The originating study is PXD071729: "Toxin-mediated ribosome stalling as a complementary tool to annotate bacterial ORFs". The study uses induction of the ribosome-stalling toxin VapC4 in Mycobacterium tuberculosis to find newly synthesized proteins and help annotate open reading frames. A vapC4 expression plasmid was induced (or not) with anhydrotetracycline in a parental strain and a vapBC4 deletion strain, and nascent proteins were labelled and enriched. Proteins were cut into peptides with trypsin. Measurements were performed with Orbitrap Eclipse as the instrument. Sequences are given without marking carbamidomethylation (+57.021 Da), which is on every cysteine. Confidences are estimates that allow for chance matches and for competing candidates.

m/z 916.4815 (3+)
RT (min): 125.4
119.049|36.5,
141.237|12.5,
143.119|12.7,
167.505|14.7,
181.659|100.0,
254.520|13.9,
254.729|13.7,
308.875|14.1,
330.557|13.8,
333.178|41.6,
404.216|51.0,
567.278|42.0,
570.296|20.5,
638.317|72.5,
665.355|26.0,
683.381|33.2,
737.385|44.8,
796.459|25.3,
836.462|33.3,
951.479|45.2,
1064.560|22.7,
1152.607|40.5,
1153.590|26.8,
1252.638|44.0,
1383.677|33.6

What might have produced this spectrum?
- LDGQVGIIGNGAGLVMSTLDVVAYAGEK, probability 0.99

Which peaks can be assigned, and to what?
333.178: y_3, 404.216: y_4, 567.278: y_5, 570.296: b_6, 638.317: y_6, 665.355: b_7-H2O, 683.381: b_7, 737.385: y_7, 796.459: b_8, 836.462: y_8, 951.479: y_9, 1064.560: y_10, 1152.607: b_13, 1252.638: y_12, 1383.677: y_13

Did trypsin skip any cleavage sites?
Count: 0.

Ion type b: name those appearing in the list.
b6, b7, b8 and b13.